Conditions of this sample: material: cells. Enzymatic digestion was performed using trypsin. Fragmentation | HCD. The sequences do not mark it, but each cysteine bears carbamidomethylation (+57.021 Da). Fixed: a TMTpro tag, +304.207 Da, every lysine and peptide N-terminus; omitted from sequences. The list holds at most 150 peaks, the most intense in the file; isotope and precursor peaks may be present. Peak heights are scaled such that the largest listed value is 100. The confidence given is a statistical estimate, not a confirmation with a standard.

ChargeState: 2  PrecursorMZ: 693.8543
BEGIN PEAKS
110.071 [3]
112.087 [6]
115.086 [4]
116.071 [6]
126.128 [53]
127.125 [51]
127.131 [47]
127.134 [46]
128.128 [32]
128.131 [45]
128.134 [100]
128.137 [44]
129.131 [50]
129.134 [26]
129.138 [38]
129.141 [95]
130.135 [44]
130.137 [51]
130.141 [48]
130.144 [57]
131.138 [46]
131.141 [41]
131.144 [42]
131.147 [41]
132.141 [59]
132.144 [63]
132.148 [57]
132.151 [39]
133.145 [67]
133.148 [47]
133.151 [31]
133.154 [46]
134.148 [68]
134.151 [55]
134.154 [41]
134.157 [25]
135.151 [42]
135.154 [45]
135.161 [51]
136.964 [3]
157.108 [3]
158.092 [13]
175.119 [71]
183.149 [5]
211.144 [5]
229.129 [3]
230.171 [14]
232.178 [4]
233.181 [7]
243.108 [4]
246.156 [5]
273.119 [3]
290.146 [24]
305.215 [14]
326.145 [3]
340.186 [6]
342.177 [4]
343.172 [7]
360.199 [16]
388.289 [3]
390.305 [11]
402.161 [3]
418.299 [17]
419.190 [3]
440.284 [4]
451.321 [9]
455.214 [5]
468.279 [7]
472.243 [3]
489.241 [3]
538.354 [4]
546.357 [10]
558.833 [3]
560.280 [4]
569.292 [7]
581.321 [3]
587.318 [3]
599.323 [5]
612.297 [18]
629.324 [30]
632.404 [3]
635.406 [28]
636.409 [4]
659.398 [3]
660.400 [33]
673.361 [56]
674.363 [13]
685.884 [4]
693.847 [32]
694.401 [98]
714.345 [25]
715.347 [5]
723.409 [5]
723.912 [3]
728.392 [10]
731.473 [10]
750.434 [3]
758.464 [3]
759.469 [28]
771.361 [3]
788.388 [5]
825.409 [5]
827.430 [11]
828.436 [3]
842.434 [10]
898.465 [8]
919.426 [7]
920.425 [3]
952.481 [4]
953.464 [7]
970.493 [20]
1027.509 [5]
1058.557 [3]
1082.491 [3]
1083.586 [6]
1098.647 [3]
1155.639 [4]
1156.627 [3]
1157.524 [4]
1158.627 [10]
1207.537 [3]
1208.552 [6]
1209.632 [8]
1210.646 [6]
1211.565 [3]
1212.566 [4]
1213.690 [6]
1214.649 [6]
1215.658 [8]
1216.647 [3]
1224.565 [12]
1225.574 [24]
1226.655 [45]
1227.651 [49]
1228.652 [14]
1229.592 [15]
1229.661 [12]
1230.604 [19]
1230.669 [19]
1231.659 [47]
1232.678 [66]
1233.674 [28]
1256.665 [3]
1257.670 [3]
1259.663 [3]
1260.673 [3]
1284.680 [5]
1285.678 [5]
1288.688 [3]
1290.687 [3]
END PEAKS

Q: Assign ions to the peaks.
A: {"128.134": "reporter", "129.141": "reporter", "175.119": "y1+", "134.148": "reporter", "133.145": "reporter", "132.144": "reporter", "132.141": "reporter", "132.148": "reporter", "130.144": "reporter", "673.361": "y6+", "134.151": "reporter", "126.128": "reporter", "130.137": "reporter", "135.161": "reporter", "127.125": "reporter", "129.131": "reporter", "130.141": "reporter", "127.131": "reporter", "133.148": "reporter", "131.138": "reporter", "133.154": "reporter", "127.134": "reporter", "128.131": "reporter", "135.154": "reporter", "128.137": "reporter", "130.135": "reporter", "135.151": "reporter", "131.144": "reporter", "131.141": "reporter", "134.154": "reporter", "131.147": "reporter", "132.151": "reporter", "129.138": "reporter", "128.128": "reporter", "133.151": "reporter", "129.134": "reporter", "714.345": "b3+", "134.157": "reporter", "360.199": "y3+", "305.215": "intact tag", "674.363": "y6+ iso1", "158.092": "y1-NH3+", "827.430": "b4+", "898.465": "b5+", "919.426": "y8+", "468.279": "b1+", "343.172": "y3-NH3+", "112.087": "immonium R-NH3", "788.388": "y7+", "1027.509": "b6+", "715.347": "b3+ iso1", "599.323": "b2+", "246.156": "y2+", "440.284": "a1+", "560.280": "y5+", "229.129": "y2-NH3+", "771.361": "y7-NH3+", "489.241": "y4+", "920.425": "y8+ iso1", "828.436": "b4+ iso1", "157.108": "y1-H2O+"}

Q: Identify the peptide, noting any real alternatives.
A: YMDLAENAR - 99%

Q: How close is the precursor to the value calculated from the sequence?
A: From the calculated m/z, 693.8540, an error of +0.5 ppm follows.

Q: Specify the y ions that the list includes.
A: y1, y2, y3, y4, y5, y6, y7 and y8.

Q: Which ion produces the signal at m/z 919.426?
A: It is y8+ at m/z 919.426: the last 8 residues (MDLAENAR), charge 1+.

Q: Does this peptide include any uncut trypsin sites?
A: Missed cleavages: none.